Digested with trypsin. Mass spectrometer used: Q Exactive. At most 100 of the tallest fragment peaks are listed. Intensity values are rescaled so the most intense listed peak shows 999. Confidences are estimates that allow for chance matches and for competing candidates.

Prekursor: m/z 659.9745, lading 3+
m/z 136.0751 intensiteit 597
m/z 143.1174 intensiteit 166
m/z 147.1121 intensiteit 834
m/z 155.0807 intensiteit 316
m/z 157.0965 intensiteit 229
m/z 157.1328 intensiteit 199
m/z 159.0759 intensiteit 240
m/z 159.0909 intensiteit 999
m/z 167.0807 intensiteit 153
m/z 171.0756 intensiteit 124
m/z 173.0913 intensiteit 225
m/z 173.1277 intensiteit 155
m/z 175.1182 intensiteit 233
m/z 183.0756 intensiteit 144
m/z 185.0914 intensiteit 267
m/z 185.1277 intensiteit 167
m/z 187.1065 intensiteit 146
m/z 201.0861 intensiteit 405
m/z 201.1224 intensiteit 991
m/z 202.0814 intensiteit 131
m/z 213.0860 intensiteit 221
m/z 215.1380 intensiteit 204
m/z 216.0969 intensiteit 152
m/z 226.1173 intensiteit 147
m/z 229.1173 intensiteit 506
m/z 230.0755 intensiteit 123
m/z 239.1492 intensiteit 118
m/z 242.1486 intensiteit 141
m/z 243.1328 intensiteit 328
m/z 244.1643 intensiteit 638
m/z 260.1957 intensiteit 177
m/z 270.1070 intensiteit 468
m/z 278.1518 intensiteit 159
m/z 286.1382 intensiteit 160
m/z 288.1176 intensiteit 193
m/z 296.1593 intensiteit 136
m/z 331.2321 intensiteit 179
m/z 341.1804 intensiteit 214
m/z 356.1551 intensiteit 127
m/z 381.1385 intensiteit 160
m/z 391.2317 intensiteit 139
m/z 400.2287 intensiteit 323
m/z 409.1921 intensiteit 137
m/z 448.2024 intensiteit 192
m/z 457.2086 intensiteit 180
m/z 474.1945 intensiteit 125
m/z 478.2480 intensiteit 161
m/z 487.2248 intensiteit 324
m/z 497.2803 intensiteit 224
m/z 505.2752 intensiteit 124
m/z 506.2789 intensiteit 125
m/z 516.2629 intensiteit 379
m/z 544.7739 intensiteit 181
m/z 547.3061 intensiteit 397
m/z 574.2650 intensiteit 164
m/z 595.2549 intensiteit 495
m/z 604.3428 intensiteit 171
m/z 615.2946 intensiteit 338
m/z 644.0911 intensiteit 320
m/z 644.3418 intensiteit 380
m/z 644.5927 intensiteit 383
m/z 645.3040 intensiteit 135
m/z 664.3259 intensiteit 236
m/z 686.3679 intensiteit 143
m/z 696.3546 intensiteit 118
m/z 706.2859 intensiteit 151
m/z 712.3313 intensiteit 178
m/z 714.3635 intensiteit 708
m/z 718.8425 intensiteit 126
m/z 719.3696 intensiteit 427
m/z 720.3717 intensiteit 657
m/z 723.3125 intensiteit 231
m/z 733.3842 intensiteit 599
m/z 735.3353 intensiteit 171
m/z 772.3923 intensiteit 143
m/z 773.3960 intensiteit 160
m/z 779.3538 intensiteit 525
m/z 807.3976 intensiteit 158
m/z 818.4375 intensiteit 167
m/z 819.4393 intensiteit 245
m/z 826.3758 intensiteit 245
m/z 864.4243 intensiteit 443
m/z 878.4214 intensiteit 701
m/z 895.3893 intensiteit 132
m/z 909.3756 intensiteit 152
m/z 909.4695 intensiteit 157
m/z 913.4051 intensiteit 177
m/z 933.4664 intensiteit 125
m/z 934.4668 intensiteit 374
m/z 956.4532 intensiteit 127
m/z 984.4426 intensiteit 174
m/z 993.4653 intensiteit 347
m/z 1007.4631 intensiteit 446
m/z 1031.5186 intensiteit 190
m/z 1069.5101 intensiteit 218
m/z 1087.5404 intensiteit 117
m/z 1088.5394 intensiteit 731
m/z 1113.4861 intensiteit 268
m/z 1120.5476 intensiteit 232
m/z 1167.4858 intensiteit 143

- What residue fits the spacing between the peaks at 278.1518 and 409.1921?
  Between the peaks lies a gap of 131.0403, matching methionine (M), for which the residue mass is 131.0405.

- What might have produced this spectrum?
  KLEEDVPSGNWQGEMMK (confidence 0.99)

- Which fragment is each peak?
  147.1121	y1
159.0909	W immonium
278.1518	y2
409.1921	y3
595.2549	y5
615.2946	b5
686.3679	a6
696.3546	b6-18
706.2859	y6-17
712.3313	b13-17(2+)
714.3635	b6
723.3125	y6
1069.5101	b10
1167.4858	y10
Apparently also in the isolation window: DNTRPGANSAEMWSEAIK, charge 3, m/z 659.64; its peaks: b2 230.0755, y2 260.1957, y3 331.2321, b4 487.2248, y5 547.3061, y6 733.3842, b8 826.3758, y7 864.4243, b9 913.4051, b10 984.4426, y8 993.4653, b11 1113.4861